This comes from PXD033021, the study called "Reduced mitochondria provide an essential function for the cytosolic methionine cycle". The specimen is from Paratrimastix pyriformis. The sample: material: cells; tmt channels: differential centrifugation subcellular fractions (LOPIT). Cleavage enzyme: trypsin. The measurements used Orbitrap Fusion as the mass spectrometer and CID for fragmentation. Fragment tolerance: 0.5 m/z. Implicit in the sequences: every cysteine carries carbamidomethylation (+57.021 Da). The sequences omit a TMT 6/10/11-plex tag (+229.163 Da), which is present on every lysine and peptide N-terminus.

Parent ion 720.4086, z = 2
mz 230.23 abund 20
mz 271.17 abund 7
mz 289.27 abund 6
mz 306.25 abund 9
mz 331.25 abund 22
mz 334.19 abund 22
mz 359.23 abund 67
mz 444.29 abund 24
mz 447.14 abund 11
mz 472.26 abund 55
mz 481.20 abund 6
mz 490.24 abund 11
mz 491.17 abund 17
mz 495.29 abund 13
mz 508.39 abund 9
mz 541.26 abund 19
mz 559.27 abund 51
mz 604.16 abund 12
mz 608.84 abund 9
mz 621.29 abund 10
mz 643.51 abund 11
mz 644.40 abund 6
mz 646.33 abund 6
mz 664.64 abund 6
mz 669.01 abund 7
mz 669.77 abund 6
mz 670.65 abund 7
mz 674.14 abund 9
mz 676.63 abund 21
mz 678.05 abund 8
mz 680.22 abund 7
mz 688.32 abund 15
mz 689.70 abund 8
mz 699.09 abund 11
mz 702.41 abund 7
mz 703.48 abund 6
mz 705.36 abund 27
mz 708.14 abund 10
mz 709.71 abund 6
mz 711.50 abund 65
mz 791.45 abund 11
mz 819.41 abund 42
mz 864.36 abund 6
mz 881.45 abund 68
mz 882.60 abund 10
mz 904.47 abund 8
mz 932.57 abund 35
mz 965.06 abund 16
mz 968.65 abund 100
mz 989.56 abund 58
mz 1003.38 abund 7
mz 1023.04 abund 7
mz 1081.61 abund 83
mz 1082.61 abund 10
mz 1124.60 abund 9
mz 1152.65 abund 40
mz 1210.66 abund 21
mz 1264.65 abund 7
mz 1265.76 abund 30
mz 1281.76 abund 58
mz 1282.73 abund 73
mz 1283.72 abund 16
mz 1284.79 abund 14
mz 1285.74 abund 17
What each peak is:
  508.39 y4
  621.29 y5 +L
  881.45 y7 +PY
  968.65 y8 +S
  1081.61 y9 +I
  359.23 b1 +E
  472.26 b2 +I
  559.27 b3 +S
  819.41 b5 +PY
  932.57 b6 +L
  989.56 b7 +G
  1152.65 b8 +Y
  1265.76 b9 +L
  271.17 y2-NH3
  490.24 y4-H2O
  331.25 a1
  444.29 a2
  791.45 a5
  904.47 a6
  1124.60 a8
  541.26 b3-H2O or y9^2
  711.50 p-H2O^2
  882.60 y7 iso1
  1082.61 y9 iso1
Candidates, best first:
* EISPYLGYLR | 0.99
Error: +0.2 ppm
Share of listed intensity explained: 61%
Cleavages seen: 8 of 9
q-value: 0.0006
Source protein: Transmembrane protein 16H (PAPYR_3240, A0ABQ8UP45)
Position in protein: 625-634
Protein's organism: Paratrimastix pyriformis
Observed mass: 1438.803 Da